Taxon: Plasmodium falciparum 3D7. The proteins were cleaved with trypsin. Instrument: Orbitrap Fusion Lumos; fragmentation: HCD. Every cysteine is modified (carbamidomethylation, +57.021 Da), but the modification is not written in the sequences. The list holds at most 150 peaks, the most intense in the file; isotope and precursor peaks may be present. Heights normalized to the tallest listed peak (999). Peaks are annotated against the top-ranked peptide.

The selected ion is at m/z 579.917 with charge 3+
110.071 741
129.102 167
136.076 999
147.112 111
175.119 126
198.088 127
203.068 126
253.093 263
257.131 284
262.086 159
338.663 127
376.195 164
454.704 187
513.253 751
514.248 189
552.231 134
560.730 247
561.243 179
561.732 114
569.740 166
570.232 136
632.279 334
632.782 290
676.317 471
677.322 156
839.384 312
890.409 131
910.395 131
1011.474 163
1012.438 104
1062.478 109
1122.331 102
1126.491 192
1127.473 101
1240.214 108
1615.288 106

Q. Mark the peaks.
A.
y1 +R: 175.119
y3 +NS: 376.195
y4 +H: 513.253
y4^2: 257.131
y5 +Y: 676.317
y5^2: 338.663
y6 +Y: 839.384
y8 +TA: 1011.474
y9 +D: 1126.491
y10^2 +H: 632.279
b2 +M[+15.9949]N: 262.086
b2-CH4SO: 198.088
internal HD: 253.093
imm. H: 110.071
imm. Y: 136.076
y10^2 M+1: 632.782
y5 M+1: 677.322

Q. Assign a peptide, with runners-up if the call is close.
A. M[+15.9949]NNVHDTAYYHNSR (confident, 99%)